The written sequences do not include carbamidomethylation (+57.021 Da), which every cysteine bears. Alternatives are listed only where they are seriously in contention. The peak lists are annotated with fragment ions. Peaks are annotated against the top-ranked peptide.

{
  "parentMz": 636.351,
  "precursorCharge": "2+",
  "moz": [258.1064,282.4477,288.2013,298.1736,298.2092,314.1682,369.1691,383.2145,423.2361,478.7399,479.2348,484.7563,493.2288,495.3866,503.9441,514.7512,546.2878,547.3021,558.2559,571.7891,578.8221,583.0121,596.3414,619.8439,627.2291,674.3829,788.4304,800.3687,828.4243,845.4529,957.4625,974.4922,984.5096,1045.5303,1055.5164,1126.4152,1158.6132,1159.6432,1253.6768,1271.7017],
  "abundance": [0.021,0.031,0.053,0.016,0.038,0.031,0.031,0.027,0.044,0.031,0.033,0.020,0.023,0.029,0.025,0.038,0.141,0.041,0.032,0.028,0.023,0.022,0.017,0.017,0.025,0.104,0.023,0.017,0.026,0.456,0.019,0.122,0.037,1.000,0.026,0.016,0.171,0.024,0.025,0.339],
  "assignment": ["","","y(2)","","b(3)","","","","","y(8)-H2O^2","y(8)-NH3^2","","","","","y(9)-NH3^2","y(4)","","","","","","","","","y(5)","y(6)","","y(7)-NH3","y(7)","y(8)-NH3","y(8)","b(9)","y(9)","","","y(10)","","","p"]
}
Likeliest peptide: LIAEGNKEELR
How sure: 0.99
Lower-ranked matches: none in contention
Modifications: none | Chemical formula: C54H94N16O19 | Matched intensity: 81% | Cleavages seen: 8 of 10 | Source protein: Phosphopentomutase (PGM2, Q96G03) | Location: 38-48 | Taxon: Homo sapiens | Observed mass: 1270.687 Da | Residues the ladder does not order: L10-R11

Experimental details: The sample was obtained from Homo sapiens. The protease here was trypsin. What were the spectra measured on? timsTOF Pro. Charge deconvolution was applied to those fragments whose charge was readable.